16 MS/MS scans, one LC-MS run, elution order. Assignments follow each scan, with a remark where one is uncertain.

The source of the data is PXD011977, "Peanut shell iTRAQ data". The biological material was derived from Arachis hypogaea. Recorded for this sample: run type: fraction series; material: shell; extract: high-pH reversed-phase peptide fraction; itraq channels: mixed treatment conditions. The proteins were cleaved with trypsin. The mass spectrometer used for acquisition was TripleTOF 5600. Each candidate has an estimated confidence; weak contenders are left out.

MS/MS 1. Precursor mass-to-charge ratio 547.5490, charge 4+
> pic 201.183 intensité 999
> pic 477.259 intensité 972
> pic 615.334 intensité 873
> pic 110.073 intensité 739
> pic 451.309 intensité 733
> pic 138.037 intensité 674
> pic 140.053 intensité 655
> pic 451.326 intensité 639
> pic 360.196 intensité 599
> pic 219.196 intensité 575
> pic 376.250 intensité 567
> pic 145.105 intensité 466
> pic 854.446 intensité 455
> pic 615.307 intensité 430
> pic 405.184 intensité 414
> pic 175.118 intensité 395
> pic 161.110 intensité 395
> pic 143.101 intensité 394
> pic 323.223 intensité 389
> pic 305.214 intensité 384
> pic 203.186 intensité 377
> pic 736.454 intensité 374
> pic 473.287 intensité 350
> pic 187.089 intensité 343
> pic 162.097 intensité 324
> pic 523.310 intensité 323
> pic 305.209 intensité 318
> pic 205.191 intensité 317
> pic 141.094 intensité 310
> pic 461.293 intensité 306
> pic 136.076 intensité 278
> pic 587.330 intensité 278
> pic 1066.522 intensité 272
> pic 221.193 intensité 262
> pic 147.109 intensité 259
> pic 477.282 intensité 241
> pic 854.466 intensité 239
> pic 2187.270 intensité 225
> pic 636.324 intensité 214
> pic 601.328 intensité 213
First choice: (itraq8)-AFVNPHTAEVSEQLGQR (prob. 90%)
Modifications: an iTRAQ 8-plex tag on the N-terminus | Elemental formula: C88[13C]7H151N28[15N]O30 | Explained intensity: 25% | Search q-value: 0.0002 | Measured neutral mass: 2186.167 Da | Residues the ladder does not order: V3-Q13, G15-Q16
Assigned peaks:
ion	m/z
immonium H	110.073
y1	175.118
tag ion	305.214
y3	360.196
b1	376.250
y4	473.287
b6-NH3^2	477.259
b2	523.310

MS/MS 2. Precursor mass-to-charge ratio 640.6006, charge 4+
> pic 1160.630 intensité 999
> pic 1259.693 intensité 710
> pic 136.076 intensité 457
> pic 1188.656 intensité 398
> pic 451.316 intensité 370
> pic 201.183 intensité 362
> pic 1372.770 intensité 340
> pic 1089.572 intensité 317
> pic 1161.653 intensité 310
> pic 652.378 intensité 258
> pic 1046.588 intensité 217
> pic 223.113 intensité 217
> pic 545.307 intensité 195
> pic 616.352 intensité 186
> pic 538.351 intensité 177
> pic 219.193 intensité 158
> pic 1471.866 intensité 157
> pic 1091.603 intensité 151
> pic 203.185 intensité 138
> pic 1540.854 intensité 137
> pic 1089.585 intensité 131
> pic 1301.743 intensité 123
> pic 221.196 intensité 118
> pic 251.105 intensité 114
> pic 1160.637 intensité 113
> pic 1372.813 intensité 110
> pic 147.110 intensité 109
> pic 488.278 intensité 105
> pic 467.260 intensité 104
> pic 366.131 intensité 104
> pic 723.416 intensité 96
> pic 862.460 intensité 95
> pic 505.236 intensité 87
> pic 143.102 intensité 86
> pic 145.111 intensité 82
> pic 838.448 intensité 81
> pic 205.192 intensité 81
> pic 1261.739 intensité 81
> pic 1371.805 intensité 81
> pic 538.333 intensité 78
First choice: (itraq8)-FLIC(cam)HVNLAAVSSTQYK(itraq8) (prob. 30%)
Measured neutral mass: 2558.373 Da
Assigned peaks:
ion	m/z
immonium Y	136.076
y1	451.316
b5^2	488.278
b7	1188.656
b8	1301.743
y10	1371.805
b9	1372.770
y10 M+1	1372.813

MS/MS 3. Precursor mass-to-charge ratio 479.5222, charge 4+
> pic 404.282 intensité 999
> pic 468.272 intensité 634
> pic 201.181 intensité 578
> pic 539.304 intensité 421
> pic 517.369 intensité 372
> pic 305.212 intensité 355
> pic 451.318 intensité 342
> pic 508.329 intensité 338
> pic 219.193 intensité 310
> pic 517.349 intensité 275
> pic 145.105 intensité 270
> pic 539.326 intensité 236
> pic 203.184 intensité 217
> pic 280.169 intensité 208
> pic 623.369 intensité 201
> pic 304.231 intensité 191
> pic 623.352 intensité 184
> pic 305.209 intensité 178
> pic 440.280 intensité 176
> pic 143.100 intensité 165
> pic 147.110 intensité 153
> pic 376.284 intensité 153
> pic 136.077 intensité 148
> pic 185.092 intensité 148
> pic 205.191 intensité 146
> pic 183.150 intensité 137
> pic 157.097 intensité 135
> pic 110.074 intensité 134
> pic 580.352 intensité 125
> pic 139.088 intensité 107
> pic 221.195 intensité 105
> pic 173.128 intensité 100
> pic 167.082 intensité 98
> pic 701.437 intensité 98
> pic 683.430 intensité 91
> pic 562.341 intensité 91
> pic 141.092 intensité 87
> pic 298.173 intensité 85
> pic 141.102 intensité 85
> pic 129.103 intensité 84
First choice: (itraq8)-YAPTTSPLSIEK(itraq8) (prob. 90%)
Modifications: an iTRAQ 8-plex tag on the N-terminus and an iTRAQ 8-plex tag on K12 | Elemental formula: C73[13C]14H143N19[15N]2O26 | Explained intensity: 27% | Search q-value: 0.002 | Measured neutral mass: 1914.060 Da | Residues the ladder does not order: P3-T5, S6-I10
Assigned peaks:
ion	m/z
immonium Y	136.077
int(SPL)	298.173
tag ion	305.209
a1	440.280
y1	451.318
b1	468.272
b2	539.304
y7^2	539.326
y2-H2O	562.341
y2	580.352

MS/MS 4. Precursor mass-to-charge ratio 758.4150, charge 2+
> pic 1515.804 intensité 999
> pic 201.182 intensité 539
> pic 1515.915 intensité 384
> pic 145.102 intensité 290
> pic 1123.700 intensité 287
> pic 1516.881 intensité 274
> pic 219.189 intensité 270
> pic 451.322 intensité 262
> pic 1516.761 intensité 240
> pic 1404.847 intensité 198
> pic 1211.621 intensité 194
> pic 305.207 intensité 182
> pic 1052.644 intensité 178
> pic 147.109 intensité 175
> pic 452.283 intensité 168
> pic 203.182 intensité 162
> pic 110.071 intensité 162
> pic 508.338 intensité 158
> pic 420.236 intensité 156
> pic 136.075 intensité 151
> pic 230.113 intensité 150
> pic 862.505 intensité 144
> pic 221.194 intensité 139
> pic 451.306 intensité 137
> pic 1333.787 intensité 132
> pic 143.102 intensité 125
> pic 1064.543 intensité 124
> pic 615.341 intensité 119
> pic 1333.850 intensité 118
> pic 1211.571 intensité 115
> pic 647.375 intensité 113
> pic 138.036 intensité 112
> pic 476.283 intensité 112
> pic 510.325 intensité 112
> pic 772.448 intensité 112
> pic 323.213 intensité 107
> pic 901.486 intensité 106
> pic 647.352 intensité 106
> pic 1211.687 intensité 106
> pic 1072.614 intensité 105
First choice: (itraq8)-FYESFSK(itraq8) (prob. 55%)
Measured neutral mass: 1514.815 Da
Assigned peaks:
ion	m/z
immonium Y	136.075
y1	451.322
b1	452.283
b2	615.341
y4	772.448
y5	901.486
y6	1064.543

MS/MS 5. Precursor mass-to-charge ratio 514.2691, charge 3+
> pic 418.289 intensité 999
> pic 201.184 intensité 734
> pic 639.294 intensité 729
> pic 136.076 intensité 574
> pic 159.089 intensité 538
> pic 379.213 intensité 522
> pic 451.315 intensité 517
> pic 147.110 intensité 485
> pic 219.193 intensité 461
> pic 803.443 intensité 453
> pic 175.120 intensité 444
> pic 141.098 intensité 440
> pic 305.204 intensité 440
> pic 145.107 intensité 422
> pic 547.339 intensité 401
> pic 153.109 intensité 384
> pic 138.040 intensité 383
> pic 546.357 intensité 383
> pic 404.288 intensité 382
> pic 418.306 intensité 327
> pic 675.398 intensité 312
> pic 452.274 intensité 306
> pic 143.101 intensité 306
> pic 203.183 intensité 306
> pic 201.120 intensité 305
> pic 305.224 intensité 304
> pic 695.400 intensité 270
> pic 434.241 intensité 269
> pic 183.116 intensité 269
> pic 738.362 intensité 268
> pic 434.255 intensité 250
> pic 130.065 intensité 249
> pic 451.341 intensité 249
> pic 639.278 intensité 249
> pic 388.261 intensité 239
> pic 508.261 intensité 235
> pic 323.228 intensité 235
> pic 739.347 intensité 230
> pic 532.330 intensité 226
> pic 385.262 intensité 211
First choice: (itraq8)-LQEQVMEGFR (prob. 99%)
Modifications: an iTRAQ 8-plex tag on the N-terminus | Elemental formula: C60[13C]7H109N18[15N]O20S | Explained intensity: 19% | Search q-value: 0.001 | Taxon: Arachis hypogaea | Measured neutral mass: 1539.785 Da | Residues the ladder does not order: L1-Q2, G8-F9
Assigned peaks:
ion	m/z
y1	175.120
y3	379.213
y4	508.261
b2	546.357
y5	639.294
b3	675.398
y6	738.362

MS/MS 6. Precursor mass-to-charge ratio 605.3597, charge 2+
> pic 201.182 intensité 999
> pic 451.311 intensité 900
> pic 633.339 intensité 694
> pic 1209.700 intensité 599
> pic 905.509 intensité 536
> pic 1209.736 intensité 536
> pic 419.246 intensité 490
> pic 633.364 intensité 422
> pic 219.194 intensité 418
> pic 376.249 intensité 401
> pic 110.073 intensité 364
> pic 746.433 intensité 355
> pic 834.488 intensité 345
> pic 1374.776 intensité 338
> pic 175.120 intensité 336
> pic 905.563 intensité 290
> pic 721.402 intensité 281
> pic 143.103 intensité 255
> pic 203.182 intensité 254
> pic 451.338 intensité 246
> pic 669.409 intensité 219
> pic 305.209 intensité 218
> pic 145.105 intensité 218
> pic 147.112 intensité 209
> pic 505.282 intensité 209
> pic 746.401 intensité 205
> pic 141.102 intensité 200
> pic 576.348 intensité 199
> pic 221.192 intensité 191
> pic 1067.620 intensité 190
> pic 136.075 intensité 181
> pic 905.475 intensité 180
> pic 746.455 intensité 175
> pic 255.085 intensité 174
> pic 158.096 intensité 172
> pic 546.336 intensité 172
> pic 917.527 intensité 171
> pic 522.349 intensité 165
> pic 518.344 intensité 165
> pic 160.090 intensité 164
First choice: (itraq8)-ALGALSAFR (prob. 60%)
Measured neutral mass: 1208.705 Da
Assigned peaks:
ion	m/z
y1	175.120
b1	376.249
y7	721.402
y8	834.488

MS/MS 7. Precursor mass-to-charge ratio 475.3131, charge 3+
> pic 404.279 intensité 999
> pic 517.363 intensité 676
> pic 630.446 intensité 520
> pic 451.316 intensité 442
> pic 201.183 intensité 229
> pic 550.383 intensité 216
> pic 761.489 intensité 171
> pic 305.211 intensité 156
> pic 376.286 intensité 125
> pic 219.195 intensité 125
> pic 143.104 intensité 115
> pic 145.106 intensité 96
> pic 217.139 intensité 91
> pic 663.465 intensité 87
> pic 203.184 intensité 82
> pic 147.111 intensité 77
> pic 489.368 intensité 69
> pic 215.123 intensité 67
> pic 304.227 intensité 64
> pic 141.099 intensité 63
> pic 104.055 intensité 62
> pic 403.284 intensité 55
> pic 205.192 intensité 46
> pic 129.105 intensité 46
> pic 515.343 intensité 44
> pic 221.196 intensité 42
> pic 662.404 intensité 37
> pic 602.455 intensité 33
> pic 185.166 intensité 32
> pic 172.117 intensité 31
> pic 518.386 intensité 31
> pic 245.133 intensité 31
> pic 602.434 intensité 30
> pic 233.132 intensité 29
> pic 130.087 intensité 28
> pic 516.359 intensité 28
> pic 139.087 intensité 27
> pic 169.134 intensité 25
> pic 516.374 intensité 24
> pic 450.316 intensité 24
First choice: (itraq8)-VIIMLVK(itraq8) (prob. 90%)
Modifications: an iTRAQ 8-plex tag on the N-terminus and an iTRAQ 8-plex tag on K7 | Elemental formula: C53[13C]14H122N14[15N]2O14S | Explained intensity: 68% | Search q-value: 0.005 | Measured neutral mass: 1422.917 Da | Residues the ladder does not order: none
Assigned peaks:
ion	m/z
int(IM)	245.133
tag ion	305.211
a1	376.286
b1	404.279
y1	451.316
a2	489.368
b2	517.363
y2	550.383
a3	602.455
b3	630.446
y3	663.465
b4	761.489

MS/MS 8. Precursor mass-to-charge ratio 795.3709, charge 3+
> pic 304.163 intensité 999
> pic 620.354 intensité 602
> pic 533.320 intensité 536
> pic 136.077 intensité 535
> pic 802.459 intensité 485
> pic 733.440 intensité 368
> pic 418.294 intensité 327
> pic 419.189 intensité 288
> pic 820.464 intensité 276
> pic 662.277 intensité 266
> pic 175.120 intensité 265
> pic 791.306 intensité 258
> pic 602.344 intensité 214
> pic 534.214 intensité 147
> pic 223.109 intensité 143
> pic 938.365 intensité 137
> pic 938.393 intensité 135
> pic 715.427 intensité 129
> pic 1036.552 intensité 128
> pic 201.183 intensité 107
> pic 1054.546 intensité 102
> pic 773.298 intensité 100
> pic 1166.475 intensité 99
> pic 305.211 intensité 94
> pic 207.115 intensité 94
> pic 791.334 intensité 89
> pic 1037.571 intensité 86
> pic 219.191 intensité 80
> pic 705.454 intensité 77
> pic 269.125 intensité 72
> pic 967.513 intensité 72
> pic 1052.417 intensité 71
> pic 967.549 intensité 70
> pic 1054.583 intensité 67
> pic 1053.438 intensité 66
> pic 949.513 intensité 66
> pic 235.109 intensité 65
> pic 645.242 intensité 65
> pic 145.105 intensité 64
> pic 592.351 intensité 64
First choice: no peptide assigned
Measured neutral mass: 2383.091 Da

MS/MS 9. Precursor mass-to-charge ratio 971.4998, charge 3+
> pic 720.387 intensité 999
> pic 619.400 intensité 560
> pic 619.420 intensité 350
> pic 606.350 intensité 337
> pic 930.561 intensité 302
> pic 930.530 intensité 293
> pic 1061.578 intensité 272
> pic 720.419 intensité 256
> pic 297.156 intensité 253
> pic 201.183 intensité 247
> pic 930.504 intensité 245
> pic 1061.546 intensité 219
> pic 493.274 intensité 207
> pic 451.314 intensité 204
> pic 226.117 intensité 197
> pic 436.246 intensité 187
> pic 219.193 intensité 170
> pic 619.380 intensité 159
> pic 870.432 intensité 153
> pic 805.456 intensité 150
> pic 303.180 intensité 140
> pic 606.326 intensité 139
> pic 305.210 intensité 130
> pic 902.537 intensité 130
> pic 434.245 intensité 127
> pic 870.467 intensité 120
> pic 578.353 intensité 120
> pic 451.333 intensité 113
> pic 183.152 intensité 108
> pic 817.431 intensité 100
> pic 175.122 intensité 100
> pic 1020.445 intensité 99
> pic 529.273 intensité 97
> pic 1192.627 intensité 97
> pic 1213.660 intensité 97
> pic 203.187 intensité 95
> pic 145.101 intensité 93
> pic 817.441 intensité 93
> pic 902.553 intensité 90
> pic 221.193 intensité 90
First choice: (itraq8)-MGINPIMMSAGELESGNAGEPAK(itraq8) (prob. 90%)
Modifications: an iTRAQ 8-plex tag on the N-terminus and an iTRAQ 8-plex tag on K23 | Elemental formula: C109[13C]14H206N32[15N]2O40S3 | Explained intensity: 49% | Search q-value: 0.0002 | Measured neutral mass: 2911.478 Da | Residues the ladder does not order: A10-A18, G19-E20, P21-A22
Assigned peaks:
ion	m/z
tag ion	305.210
b1	436.246
y1	451.314
b2	493.274
a3	578.353
b3	606.350
y3	619.400
b4	720.387
y5	805.456
y14^2	817.431
b5	817.441
a6	902.537
b6	930.530
b7	1061.578
b8	1192.627

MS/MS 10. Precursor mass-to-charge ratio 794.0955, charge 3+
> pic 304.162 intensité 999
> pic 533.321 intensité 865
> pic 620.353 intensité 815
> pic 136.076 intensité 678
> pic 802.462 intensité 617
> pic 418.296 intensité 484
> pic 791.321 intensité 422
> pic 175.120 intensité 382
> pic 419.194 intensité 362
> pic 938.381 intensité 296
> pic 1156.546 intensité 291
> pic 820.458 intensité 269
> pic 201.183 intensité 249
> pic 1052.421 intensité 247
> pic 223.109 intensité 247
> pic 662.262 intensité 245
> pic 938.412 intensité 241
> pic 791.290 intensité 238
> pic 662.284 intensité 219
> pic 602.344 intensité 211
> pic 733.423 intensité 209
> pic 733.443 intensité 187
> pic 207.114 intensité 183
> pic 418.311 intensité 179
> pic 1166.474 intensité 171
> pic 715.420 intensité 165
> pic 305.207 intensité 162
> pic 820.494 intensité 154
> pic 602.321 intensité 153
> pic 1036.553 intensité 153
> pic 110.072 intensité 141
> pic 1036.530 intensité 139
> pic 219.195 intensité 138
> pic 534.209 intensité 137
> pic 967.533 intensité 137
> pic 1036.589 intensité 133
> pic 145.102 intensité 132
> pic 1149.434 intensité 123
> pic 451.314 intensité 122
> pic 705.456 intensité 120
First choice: (itraq8)-AAEEAHQDLLVWFDK(itraq8) (prob. 60%)
Measured neutral mass: 2379.265 Da
Assigned peaks:
ion	m/z
immonium H	110.072
y1	451.314
y12^3	602.321
b8	1156.546

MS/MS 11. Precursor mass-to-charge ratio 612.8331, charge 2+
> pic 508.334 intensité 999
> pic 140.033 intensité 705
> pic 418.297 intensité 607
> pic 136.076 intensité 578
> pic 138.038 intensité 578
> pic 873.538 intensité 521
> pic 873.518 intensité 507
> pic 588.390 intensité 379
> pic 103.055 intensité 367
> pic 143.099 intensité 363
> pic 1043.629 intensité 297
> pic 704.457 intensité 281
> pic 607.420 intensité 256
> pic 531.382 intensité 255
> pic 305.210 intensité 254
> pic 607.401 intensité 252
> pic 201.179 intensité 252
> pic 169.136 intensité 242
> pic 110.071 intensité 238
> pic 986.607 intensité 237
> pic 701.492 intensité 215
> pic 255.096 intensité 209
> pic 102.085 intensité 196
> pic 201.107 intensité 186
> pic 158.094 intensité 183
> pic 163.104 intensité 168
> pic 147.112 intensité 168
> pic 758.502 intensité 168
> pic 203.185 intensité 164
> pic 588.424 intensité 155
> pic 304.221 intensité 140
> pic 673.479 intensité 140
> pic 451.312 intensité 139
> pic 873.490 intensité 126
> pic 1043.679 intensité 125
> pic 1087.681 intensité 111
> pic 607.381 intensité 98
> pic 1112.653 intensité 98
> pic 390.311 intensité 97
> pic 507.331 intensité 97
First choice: no peptide assigned
Measured neutral mass: 1223.652 Da

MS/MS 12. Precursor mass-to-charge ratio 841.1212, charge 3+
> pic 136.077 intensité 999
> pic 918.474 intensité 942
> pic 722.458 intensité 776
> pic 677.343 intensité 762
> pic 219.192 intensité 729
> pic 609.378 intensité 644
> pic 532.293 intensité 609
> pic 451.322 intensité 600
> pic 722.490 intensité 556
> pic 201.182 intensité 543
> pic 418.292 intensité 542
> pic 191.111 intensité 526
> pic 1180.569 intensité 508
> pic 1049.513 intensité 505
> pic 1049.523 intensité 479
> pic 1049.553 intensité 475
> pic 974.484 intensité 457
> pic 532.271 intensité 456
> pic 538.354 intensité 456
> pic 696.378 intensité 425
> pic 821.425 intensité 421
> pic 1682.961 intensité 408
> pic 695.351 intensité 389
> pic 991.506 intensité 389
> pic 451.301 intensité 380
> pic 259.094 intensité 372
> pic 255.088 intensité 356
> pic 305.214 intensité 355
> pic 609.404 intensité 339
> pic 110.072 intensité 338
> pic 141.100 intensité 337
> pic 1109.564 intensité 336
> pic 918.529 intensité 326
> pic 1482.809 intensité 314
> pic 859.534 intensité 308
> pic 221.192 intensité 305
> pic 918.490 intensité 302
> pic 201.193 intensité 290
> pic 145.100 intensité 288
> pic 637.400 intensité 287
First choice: no peptide assigned
Measured neutral mass: 2520.342 Da
A peptide near this m/z would explain some peaks: (itraq8)-EQDIQMMLAAEVHLGTK(itraq8), charge 3, m/z 841.45; its peaks: b3 677.343, y5 859.534, b5 918.490, b6 1049.523, b7 1180.569

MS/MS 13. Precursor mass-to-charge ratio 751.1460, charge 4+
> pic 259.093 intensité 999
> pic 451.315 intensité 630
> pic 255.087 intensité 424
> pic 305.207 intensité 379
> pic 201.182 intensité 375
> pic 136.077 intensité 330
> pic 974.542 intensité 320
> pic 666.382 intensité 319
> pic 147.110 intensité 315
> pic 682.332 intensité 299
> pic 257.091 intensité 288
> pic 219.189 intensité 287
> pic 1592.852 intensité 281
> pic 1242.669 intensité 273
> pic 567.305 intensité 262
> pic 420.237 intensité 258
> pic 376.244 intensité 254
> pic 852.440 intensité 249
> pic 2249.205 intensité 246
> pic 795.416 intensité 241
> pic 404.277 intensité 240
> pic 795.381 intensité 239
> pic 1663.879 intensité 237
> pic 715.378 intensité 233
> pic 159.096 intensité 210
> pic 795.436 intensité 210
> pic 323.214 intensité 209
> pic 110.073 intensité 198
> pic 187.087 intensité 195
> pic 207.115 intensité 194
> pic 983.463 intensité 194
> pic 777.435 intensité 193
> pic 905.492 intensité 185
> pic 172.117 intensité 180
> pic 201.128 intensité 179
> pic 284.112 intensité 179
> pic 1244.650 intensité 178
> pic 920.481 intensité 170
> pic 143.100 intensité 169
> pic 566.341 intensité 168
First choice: unknown
Measured neutral mass: 3000.555 Da

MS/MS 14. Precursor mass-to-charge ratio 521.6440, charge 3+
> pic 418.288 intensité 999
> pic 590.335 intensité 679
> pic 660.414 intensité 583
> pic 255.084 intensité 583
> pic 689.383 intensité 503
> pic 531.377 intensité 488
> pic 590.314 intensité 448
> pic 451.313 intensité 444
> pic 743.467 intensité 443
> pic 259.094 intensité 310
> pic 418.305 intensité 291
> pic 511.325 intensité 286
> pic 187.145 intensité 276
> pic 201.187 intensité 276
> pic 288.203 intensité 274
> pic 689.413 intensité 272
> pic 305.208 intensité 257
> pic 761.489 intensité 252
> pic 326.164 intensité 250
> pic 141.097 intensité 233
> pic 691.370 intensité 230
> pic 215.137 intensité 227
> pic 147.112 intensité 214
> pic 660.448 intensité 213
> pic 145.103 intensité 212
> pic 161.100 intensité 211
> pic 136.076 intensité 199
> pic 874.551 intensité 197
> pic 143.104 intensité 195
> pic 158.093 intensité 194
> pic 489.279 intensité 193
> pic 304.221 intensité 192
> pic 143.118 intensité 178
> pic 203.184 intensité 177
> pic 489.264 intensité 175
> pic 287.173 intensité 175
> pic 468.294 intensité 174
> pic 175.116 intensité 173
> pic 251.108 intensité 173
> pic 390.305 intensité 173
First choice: (itraq8)-LLETIVTSGGIR (prob. 95%)
Modifications: an iTRAQ 8-plex tag on the N-terminus | Elemental formula: C62[13C]7H123N18[15N]O21 | Explained intensity: 35% | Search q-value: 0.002 | Measured neutral mass: 1561.910 Da | Residues the ladder does not order: T4-I5, S8-G10
Assigned peaks:
ion	m/z
y1-NH3	158.093
y1	175.116
y2	288.203
a1	390.305
b1	418.305
y5	489.279
b2	531.377
y6	590.335
b3	660.414
y7	689.383
b4-H2O	743.467
b5	874.551

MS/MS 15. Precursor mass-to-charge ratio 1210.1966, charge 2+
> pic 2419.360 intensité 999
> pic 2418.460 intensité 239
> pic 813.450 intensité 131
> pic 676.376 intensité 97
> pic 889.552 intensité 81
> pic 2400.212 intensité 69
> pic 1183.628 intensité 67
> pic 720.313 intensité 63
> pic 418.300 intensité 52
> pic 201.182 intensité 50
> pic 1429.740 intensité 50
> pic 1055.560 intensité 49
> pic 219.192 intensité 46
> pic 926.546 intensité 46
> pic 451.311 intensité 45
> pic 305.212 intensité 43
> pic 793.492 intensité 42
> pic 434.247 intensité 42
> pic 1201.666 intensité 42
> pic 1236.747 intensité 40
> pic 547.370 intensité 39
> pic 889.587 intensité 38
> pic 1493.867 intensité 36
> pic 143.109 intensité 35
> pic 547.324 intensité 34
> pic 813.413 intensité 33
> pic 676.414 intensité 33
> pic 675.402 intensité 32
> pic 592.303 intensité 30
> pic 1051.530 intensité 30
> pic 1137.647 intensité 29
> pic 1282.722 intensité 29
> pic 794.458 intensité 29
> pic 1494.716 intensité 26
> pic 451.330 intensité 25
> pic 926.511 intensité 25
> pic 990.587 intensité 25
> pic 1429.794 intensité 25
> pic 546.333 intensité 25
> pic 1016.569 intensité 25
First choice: (itraq8)-ELEHIEQVFTPLVEK(itraq8) (prob. 99%)
Modifications: an iTRAQ 8-plex tag on the N-terminus and an iTRAQ 8-plex tag on K15 | Elemental formula: C97[13C]14H179N25[15N]2O32 | Explained intensity: 63% | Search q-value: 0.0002 | Measured neutral mass: 2418.379 Da | Residues the ladder does not order: V8-F9, P11-E14
Assigned peaks:
ion	m/z
tag ion	305.212
b1	434.247
y1	451.311
b2	547.324
b7^2	592.303
b3	676.376
b4	813.450
y5	889.552
b5	926.511
y6	990.587
b6	1055.560
b7	1183.628
prec-NH3^2	1201.666
y8	1236.747
b9	1429.740
y10	1493.867
prec	2419.360

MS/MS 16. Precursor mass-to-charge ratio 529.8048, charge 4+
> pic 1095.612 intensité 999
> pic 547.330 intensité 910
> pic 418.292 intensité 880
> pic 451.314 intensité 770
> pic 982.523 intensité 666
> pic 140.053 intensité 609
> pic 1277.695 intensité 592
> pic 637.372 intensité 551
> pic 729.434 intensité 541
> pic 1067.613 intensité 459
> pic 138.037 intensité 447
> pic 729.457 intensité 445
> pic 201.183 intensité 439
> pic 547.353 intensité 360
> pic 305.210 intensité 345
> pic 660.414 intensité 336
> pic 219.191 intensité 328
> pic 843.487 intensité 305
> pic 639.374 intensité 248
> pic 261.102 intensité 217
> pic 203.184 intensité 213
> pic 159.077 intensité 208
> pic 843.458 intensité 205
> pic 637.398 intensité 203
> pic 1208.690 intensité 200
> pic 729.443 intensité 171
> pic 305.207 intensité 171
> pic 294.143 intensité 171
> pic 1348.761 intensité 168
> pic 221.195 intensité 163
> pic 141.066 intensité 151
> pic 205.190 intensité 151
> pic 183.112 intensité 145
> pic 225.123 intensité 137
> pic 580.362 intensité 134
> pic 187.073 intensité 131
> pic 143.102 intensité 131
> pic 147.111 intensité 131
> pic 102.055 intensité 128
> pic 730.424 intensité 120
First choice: no reliable match
Measured neutral mass: 2115.190 Da